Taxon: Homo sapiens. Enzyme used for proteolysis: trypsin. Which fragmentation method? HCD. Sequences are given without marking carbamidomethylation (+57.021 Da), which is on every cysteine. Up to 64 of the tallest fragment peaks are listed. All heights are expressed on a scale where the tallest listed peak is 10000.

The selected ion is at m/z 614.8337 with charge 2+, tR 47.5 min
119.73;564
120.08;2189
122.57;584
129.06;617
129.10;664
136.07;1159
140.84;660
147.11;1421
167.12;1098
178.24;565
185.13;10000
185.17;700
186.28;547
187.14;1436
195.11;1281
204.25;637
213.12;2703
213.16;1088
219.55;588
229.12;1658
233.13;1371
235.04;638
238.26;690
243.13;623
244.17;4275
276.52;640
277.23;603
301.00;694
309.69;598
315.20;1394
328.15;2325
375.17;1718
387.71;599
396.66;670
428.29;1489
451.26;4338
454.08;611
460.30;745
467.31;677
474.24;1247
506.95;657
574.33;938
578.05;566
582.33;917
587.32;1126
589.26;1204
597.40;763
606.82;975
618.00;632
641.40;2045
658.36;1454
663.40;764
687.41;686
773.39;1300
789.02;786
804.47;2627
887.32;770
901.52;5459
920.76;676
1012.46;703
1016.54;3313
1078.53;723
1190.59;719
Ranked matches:
- (+42.01)-GLDPYNVLAPK, high
Formula: C57H89N13O17; Monoisotopic mass: 1227.6499 Da; Error: +2.4 ppm; Intensity explained: 62%; Bond coverage: 8 of 10; Protein match: Cytochrome c oxidase subunit 5B, mitochondrial (COX5B, P10606); Order taken from the database: G1-L2, N6-V7
Interpreted peaks: 185.13 a(2) | 901.52 y(8) | 451.26 y(8)++ | 244.17 y(2) | 1016.54 y(9) | 213.12 b(2) | 804.47 y(7) | 328.15 b(3) | 641.40 y(6) | 375.17 int(PYN) | 229.12 int(LD) | 428.29 y(4) | 658.36 int(PYNVLA) | 147.11 y(1) | 315.20 y(3) | 195.11 b(2)-H2O | 474.24 int(PYNV) | 136.07 Imm-Y | 587.32 int(PYNVL) | 213.16 int(VL) | 185.17 int(VL-CO) | 129.10 y(1)-H2O